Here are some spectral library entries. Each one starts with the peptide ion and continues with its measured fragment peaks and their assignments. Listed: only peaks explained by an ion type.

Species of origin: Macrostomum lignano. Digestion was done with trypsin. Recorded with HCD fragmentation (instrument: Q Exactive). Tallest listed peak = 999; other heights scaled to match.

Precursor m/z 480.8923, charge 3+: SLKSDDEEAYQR
(101.072 97) [imm Q] (102.055 764) [imm E] (112.087 44) [imm R-NH3] (136.076 593) [imm Y] (158.093 67) [y1-NH3] (173.129 910) [a2] (175.119 519) [y1] (201.124 146) [b2]
(207.113 136) [internal AY-CO] (216.134 39) [internal KS] (233.624 67) [y3++] (235.108 42) [internal AY] (245.077 65) [internal DE] (286.151 252) [y2-NH3] (292.129 80) [internal YQ] (303.178 472) [y2]
(318.094 44) [internal SDD] (331.161 79) [internal KSD] (416.251 46) [b4] (446.188 218) [internal KSDD] (447.137 63) [internal SDDE] (449.215 88) [y3-NH3] (466.241 822) [y3] (531.278 67) [b5]
(537.278 999) [y4] (611.771 39) [y10-H2O++] (620.776 44) [y10++] (628.293 43) [b6-H2O] (646.305 251) [b6] (648.311 133) [y5-H2O] (666.321 317) [y5] (757.339 47) [b7-H2O]
(775.351 144) [b7] (777.353 56) [y6-H2O] (904.390 68) [b8]
Confidence: high, 99%

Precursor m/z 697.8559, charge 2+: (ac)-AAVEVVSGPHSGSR
(102.055 45) [imm E] (110.072 75) [imm H] (143.118 143) [internal AV-CO] (157.097 40) [a2] (171.113 188) [internal AV] (175.119 143) [y1] (185.092 560) [b2] (256.166 379) [a3]
(284.160 999) [b3] (300.156 188) [internal AVE] (319.172 62) [y3] (328.186 71) [internal VEV] (349.172 34) [y7++] (392.689 114) [y8++] (399.225 35) [internal AVEV] (406.204 113) [y4]
(413.203 996) [b4] (442.223 126) [y9++] (491.758 79) [y10++] (512.272 335) [b5] (547.274 54) [y11-H2O++] (556.279 62) [y11++] (605.813 38) [y12++] (611.343 44) [b6]
(640.317 201) [y6] (766.360 38) [y8-H2O] (767.344 38) [y8-NH3] (784.370 860) [y8] (865.424 39) [y9-H2O] (883.439 750) [y9] (982.507 412) [y10] (1093.537 65) [y11-H2O]
(1111.550 525) [y11] (1210.616 36) [y12]
Confidence: high, 99%